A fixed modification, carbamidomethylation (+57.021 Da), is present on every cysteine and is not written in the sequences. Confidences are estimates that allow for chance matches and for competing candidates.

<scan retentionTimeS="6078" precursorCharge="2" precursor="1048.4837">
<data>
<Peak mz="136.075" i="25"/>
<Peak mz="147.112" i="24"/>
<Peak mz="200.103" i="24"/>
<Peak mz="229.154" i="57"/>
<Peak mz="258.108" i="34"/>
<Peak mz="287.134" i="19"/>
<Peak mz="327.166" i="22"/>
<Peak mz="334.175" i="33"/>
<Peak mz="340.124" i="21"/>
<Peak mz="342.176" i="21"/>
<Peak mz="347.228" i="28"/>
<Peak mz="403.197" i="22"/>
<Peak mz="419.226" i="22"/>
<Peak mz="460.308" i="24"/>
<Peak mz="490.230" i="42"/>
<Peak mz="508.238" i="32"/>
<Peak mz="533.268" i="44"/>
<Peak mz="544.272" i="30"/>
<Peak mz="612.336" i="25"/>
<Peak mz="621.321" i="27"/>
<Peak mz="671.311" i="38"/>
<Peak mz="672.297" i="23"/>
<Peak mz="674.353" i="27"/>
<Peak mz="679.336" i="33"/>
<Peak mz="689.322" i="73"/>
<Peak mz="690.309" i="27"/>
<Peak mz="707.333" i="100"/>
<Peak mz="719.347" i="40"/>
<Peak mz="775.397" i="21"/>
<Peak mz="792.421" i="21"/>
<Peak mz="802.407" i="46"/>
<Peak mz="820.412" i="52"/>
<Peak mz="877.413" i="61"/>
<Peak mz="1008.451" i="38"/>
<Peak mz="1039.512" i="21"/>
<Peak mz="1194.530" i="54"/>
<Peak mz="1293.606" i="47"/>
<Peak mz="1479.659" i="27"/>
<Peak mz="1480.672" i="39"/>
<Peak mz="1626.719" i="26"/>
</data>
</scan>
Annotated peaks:
y1	147.112
y4	419.226
y5	533.268
y6	719.347
y8	877.413
y9	1008.451
y10	1194.530
y11	1293.606
y13	1479.659
y14	1626.719
b4	342.176
y13 M+1	1480.672
Best candidate: LGNGQFGEVWMGTWNGNTK 0.99
Modifications: none | Matched intensity: 32% | Cleavages seen: 11 of 18 | From protein: Tyrosine-protein kinase Fyn (FYN, P06241) | Residues: 277-295 | Taxon: Homo sapiens | Neutral mass: 2094.953 Da | Order taken from the database: L1-G4, G7-E8, G12-T13, G16-T18

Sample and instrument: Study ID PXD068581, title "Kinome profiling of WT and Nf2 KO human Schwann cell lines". This one is from Homo sapiens. Conditions of this sample: strain: hTERT ipn02.3 2lambda Schwann cell line; material: cultured Schwann cells; genotype: NF2 knockout; clone: NF2 knockout clone 3; medium: DMEM with 10% fetal bovine serum; extract: multiplexed kinase inhibitor bead (MIB) enrichment. The protease used was trypsin. Fragmentation by HCD; spectra measured on Q Exactive HF.